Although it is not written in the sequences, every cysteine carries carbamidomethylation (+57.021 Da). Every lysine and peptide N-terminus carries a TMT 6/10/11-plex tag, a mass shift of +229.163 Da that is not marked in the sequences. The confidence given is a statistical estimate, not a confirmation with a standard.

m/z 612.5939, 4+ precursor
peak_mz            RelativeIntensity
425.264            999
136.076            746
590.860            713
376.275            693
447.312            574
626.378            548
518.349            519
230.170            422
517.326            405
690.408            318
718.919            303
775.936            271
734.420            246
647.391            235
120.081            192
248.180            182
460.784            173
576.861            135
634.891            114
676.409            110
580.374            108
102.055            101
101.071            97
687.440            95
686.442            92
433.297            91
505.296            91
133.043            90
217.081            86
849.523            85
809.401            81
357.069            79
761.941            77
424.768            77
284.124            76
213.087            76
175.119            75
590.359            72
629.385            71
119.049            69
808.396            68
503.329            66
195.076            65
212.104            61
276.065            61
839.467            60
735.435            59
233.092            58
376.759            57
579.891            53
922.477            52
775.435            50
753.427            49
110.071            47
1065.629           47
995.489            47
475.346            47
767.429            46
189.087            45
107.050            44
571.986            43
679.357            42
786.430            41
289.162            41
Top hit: KFN(deam)ALFAQGNYSEAAK
ID confidence: 0.98
Other contenders: none
Elemental formula: C104[13C]12H178N23[15N]3O31; Theoretical neutral mass: 2446.3465 Da; Intensity explained: 73%; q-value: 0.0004
Explained peaks: 425.26 [b3^2]; 136.08 [immonium Y]; 590.86 [b6^2]; 376.28 [y1]; 447.31 [y2]; 626.38 [b7^2]; 518.35 [y3]; 230.17 [cleaved tag]; 517.33 [b5^2]; 690.41 [b8^2]; 718.92 [b9^2]; 775.94 [b10^2]; 734.42 [y5]; 647.39 [y4]; 120.08 [immonium F]; 460.78 [b4^2]; 102.06 [immonium E]; 101.07 [immonium Q]; 217.08 [internal SE]; 849.52 [b3]; 629.39 [y4-H2O]; 767.43 [b10-NH3^2]; 189.09 [internal SE-CO]

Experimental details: The specimen is from Gallus gallus. Experimental condition: strain: specific-pathogen-free chicken; material: bursa of Fabricius; fraction: 8. Protein cleavage by trypsin. Instrument = Q Exactive Plus; fragmentation = HCD.